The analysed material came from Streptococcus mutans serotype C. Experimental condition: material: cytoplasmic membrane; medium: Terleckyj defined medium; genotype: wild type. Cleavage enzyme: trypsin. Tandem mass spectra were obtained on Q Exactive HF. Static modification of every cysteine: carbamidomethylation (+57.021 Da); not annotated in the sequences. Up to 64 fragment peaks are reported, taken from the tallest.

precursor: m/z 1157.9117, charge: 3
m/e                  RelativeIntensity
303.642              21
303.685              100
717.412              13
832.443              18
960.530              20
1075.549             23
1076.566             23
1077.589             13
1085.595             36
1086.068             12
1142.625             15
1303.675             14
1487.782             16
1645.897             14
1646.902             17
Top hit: TEYSFDSGSTNLPSQVLSAALN[+0.9840]LDKDGVSDVIK, probability 80%
What each peak is: 717.412: y7, 832.443: y8, 960.530: y9, 1075.549: y10, 1303.675: y12, 1487.782: y14, 1645.897: y16, 1085.595: y21(2+), 1076.566: y21-H2O(2+), 1646.902: y16 13C